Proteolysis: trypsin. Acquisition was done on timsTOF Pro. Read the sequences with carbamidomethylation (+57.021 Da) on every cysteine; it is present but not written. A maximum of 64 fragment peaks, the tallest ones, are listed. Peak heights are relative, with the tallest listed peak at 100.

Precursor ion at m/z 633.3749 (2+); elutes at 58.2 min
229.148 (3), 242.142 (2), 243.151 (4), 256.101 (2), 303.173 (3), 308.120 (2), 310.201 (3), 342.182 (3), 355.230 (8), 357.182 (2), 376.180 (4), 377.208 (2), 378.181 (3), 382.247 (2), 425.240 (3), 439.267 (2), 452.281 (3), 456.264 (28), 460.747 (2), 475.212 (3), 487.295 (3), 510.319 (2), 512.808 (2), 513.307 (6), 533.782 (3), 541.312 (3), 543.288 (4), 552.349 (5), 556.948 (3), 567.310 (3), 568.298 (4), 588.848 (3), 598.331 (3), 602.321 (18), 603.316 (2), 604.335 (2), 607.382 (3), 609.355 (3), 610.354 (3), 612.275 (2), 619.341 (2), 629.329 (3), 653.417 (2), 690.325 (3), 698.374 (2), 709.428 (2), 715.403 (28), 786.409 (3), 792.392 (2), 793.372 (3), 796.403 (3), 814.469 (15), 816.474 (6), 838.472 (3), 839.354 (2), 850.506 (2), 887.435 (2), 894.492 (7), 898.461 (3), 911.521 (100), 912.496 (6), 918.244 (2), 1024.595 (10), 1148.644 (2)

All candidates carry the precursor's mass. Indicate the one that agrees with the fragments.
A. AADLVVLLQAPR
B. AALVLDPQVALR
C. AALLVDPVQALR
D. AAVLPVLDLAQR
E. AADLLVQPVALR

D.

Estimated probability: 99%
Fragment assignments: y2 = 303.173; b4 = 355.230; y3-NH3 = 357.182; b5 = 452.281; y8++ = 456.264; y4 = 487.295; y9++ = 512.808; y11-H2O++ = 588.848; y5 = 602.321; internal-PVLDLA = 609.355; y6-NH3 = 698.374; y6 = 715.403; y7 = 814.469; y8-NH3 = 894.492; y8 = 911.521; y9 = 1024.595